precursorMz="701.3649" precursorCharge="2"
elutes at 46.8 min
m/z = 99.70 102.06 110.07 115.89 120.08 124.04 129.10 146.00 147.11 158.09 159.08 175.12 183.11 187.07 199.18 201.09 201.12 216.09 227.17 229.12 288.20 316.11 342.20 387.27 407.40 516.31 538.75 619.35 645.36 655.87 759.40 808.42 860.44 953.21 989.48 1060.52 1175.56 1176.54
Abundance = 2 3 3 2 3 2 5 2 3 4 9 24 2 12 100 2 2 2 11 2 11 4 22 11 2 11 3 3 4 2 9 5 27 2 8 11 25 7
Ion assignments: 175.12: y1; 288.20: y2; 387.27: y3; 516.31: y4; 645.36: y5; 759.40: y6; 860.44: y7; 989.48: y8; 1060.52: y9; 1175.56: y10; 227.17: b2; 342.20: b3; 158.09: y1-NH3; 199.18: a2; 159.08: int. DA-CO; 187.07: int. DA; 201.09: int. AE; 201.12: int. ID-CO; 229.12: int. ID; 316.11: int. DAE; 102.06: immonium E
Peptide: LIDAETNEEVLR
Probability: 99%
Error: +0.4 ppm | Protein match: TerD domain protein (BG04_5164, A0A0B6A8T8) | Residues: 132-143 | Precursor neutral mass: 1400.715 Da

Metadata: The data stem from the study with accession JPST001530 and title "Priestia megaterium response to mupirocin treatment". Taxonomy: Priestia megaterium NBRC 15308 = ATCC 14581. The sample: strain: NBRC 15308 (ATCC 14581). Digestion enzyme: trypsin. Spectra from Q Exactive.